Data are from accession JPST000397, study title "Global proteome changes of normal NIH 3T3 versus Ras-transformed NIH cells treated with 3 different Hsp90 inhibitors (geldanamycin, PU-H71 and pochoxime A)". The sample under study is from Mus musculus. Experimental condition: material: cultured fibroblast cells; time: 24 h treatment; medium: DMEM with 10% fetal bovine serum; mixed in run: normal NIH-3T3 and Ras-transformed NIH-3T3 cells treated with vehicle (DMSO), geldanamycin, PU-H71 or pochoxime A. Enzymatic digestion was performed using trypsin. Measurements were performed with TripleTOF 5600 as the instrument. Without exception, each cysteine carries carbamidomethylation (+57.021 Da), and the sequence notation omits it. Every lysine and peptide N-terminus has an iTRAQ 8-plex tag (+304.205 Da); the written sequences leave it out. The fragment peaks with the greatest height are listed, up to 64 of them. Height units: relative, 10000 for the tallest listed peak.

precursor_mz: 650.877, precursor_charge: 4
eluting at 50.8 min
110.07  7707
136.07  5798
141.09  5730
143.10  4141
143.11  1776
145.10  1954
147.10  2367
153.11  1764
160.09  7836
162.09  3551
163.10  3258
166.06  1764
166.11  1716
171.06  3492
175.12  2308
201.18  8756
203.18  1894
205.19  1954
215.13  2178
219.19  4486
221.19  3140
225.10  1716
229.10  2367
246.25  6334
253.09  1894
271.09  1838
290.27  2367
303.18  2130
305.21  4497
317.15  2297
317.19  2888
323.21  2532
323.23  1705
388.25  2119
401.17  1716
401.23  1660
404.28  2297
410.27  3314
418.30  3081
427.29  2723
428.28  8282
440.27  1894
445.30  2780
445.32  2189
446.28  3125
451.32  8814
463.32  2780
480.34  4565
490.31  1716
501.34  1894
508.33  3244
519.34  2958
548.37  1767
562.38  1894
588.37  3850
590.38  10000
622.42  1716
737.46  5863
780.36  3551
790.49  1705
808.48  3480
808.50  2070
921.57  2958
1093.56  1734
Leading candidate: TLAFAIPMIHSVLQWHK
Confidence in the match: 90%
Explained intensity: 26%; Backbone bonds with an ion: 7 of 16; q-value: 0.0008; Species: Mus musculus; Stretches of unproven order: T1-L2, P7-W15
Annotated peaks:
y1 +K 451.32
y2 +H 588.37
b2 +TL 519.34
b3 +A 590.38
b4 +F 737.46
b5 +A 808.48
b6 +I 921.57
b2-H2O 501.34
b5-H2O 790.49
a3 562.38
imm H 110.07
cleaved tag 305.21